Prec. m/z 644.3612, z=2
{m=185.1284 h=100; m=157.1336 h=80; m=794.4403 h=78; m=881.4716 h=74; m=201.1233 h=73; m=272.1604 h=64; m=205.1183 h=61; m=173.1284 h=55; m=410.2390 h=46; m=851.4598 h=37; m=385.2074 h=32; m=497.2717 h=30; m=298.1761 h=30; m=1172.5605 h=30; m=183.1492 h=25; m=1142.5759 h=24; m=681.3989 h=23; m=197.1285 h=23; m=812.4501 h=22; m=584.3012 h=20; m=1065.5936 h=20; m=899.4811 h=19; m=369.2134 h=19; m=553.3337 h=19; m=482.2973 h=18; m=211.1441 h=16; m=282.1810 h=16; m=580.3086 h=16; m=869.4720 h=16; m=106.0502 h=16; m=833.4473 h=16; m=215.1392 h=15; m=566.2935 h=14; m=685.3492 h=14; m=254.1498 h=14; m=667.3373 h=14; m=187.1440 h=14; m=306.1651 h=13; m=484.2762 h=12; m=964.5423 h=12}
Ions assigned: 106.05: y1 +S, 205.12: y2 +V, 306.17: y3 +T, 185.13: b2 +AL, 272.16: b3 +S, 369.21: b4 +P, 482.30: b5 +I, 553.33: b6 +A, 681.40: b7 +Q, 869.47: b9 +ST, 254.15: b3-H2O, 851.46: b9-H2O, 964.54: b10-H2O, 1065.59: b11-H2O, 157.13: a2, 173.13: int. LS-CO, 183.15: int. PI-CO, 187.14: int. TI-CO, 197.13: int. TI-H2O, 201.12: int. LS, 211.14: int. PI, 215.14: int. TI, 282.18: int. PIA, 298.18: int. LSP, 410.24: int. PIAQ, 497.27: int. PIAQS
Peptide: ALSPIAQSTITVS
Estimated confidence: 0.99
Modifications: none
Chemical formula: C56H98N14O20
Precursor error: -0.3 ppm
Intensity explained: 69%
Bond coverage: 10 of 12
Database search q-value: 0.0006
Protein match: Uncharacterized protein (NVIE_016740, A0A060HS03)
Organism: Nitrososphaera viennensis
Neutral mass: 1286.708 Da

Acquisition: The sample was prepared from Nitrososphaera viennensis EN76. The sample: strain: EN76; material: membrane fraction; medium: freshwater medium with ammonium chloride and pyruvate; setting: continuous bioreactor culture; extract: n-dodecyl-beta-D-maltoside solubilised membrane proteins, gel bands. Proteins were proteolysed with trypsin. Instrument for these spectra: Q Exactive HF. Charge deconvolution was applied to those fragments whose charge was readable.